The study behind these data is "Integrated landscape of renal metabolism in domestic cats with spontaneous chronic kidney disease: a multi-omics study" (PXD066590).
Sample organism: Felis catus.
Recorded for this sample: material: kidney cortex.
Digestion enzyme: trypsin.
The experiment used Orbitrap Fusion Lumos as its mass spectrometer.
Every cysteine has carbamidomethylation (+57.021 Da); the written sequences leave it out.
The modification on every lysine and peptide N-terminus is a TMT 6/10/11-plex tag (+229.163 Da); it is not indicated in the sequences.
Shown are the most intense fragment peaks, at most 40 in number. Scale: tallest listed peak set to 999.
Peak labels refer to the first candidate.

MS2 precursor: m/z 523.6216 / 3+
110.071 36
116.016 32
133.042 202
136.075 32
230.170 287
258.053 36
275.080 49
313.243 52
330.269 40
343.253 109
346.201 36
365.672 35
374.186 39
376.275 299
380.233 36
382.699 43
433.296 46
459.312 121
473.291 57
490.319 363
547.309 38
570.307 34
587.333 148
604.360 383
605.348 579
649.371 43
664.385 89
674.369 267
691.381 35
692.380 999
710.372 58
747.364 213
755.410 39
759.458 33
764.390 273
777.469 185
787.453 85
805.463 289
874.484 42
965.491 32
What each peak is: 376.275 = y1 +K | 604.360 = y3 +NN | 764.390 = y4 +C | 382.699 = y4++ | 343.253 = b1 +L | 490.319 = b2 +F | 605.348 = b3 +D | 692.380 = b4 +S | 805.463 = b5 +I | 965.491 = b6 +C | 473.291 = y2-NH3 | 747.364 = y4-NH3 | 374.186 = y4-NH3++ | 587.333 = b3-H2O | 674.369 = b4-H2O | 787.453 = b5-H2O | 664.385 = a4 | 777.469 = a5 | 275.080 = internal-CN | 133.042 = imm(C(cam)) | 230.170 = intact tag
Top candidate: LFDSICNNK - 99%
Mods: only the fixed ones
Monoisotopic mass: 1567.8434 Da
Matched intensity: 86%
Backbone bonds with an ion: 7 of 8
Observed mass: 1567.843 Da
Residues whose order the peaks leave open: none